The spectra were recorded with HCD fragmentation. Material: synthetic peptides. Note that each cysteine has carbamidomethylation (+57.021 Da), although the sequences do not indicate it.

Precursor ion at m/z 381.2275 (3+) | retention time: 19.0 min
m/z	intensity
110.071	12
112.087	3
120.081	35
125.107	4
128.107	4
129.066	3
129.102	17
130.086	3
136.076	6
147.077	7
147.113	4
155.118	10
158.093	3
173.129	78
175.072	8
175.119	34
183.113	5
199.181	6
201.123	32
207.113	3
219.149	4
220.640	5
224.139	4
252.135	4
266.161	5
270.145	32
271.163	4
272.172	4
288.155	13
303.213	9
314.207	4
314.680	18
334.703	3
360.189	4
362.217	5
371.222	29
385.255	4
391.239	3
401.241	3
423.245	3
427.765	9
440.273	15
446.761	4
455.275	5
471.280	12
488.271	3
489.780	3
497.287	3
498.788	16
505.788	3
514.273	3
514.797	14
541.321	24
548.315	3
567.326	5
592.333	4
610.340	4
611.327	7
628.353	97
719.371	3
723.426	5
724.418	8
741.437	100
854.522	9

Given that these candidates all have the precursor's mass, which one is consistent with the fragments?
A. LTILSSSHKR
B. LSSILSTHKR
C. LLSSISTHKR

Pick B, LSSILSTHKR. How many b and y ions does each candidate match? 5 for A, 17 for B and 13 for C.

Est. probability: 99%
Assignments: y1 at 175.119, y2 at 303.213, y3 at 440.273, y3²⁺ at 220.640, y4 at 541.321, y4²⁺ at 271.163, y5 at 628.353, y5²⁺ at 314.680, y6 at 741.437, y6²⁺ at 371.222, y7 at 854.522, y7²⁺ at 427.765, y8²⁺ at 471.280, y9²⁺ at 514.797, b2 at 201.123, b3 at 288.155, b4 at 401.241, y1-NH3 at 158.093, y3-NH3 at 423.245, y5-H2O at 610.340, y5-NH3 at 611.327, y6-H2O at 723.426, y6-H2O²⁺ at 362.217, y9-H2O²⁺ at 505.788, b2-H2O at 183.113, b3-H2O at 270.145, a2 at 173.129, int(SS-CO) at 147.077, int(SS) at 175.072, int(HK) at 266.161, int(SIL) at 314.207, immonium H at 110.071, immonium R-NH3 at 112.087